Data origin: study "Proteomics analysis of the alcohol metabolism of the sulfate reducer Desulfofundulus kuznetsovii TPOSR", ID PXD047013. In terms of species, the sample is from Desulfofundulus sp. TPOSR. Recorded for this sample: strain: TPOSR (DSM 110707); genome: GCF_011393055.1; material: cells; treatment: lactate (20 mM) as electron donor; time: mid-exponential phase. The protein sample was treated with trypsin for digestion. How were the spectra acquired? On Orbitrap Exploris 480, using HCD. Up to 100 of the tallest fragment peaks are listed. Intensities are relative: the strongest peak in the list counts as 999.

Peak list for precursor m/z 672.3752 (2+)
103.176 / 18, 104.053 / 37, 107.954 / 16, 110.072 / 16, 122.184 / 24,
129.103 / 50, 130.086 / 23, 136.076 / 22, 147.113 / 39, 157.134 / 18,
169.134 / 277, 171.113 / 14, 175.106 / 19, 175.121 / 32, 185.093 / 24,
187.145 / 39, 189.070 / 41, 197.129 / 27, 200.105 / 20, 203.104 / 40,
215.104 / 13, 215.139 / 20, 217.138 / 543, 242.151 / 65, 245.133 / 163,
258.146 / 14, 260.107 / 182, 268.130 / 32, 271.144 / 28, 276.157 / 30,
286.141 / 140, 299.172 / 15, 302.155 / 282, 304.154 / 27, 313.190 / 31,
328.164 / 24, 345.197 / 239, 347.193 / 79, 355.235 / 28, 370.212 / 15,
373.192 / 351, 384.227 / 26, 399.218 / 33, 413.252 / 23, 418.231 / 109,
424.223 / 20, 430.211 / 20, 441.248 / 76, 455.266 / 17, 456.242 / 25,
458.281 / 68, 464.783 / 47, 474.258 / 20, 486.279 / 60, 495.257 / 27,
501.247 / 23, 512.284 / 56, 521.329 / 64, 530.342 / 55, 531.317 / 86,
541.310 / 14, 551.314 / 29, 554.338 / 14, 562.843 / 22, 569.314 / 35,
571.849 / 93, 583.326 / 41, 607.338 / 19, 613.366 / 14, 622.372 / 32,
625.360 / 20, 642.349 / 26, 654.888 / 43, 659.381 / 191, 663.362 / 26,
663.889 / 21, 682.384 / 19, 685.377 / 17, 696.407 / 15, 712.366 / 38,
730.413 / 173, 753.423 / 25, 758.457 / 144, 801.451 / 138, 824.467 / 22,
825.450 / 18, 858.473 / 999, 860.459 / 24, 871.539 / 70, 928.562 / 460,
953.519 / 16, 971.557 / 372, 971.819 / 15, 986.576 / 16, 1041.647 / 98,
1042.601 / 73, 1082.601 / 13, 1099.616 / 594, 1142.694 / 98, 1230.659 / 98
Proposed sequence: IMGAIGAAQLAAEK
Conf.: very strong
Next best: none
Mods: none | Calculated mass: 1342.7279 Da | Precursor error: +5.9 ppm | Bond coverage: 13 of 13 | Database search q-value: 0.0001
Peak annotations:
* 104.053 = imm(M)
* 129.103 = y1-H2O
* 130.086 = y1-NH3
* 147.113 = y1
* 171.113 = internal-IG
* 189.070 = internal-MG
* 200.105 = internal-AQ
* 217.138 = a2
* 242.151 = internal-QL
* 245.133 = b2
* 258.146 = y2-H2O
* 260.107 = internal-MGA
* 271.144 = internal-AAQ
* 276.157 = y2
* 299.172 = internal-GAIG
* 302.155 = b3
* 313.190 = internal-AQL
* 328.164 = internal-GAAQ
* 345.197 = a4
* 347.193 = y3
* 373.192 = b4
* 384.227 = internal-AAQL
* 418.231 = y4
* 458.281 = a5
* 486.279 = b5
* 531.317 = y5
* 541.310 = y12-H2O 2+
* 642.349 = y6-NH3
* 659.381 = y6
* 685.377 = b8
* 730.413 = y7
* 801.451 = y8
* 858.473 = y9
* 971.557 = y10
* 1042.601 = y11
* 1099.616 = y12
* 1230.659 = y13